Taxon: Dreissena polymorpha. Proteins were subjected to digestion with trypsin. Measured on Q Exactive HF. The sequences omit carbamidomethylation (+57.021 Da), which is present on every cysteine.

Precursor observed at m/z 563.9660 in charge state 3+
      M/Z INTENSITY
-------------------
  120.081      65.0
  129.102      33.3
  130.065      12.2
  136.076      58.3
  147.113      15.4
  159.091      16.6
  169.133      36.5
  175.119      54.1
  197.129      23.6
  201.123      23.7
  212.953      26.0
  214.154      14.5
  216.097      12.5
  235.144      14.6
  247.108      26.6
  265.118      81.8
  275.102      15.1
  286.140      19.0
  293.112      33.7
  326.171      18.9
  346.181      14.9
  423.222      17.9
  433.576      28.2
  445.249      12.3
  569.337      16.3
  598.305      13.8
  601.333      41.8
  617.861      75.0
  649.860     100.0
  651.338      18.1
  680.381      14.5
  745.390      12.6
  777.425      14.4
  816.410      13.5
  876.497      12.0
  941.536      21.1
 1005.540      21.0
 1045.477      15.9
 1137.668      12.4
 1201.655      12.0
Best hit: EYVPPVEVEVVM(ox)KR
Estimated confidence: 0.99
Molecular formula: C76H124N18O23S | Precursor mass error: -2.7 ppm | Cleavages seen: 7 of 13 | Observed mass: 1688.876 Da | Order not shown by the fragments: E1-Y2, P5-V6, E9-K13
Peaks accounted for: 175.119 y1, 777.425 y6, 876.497 y7, 1005.540 y8, 1201.655 y10, 601.333 y10²⁺, 649.860 y11²⁺, 433.576 y11³⁺, 293.112 b2, 941.536 y8-CH4SO, 1137.668 y10-CH4SO, 569.337 y10-CH4SO²⁺, 617.861 y11-CH4SO²⁺, 275.102 b2-H2O, 265.118 a2, 169.133 int VP-CO, 197.129 int VP, 326.171 int PVE, 346.181 int VVM(ox), 423.222 int PPVE, 651.338 int PPVEVE, 136.076 imm Y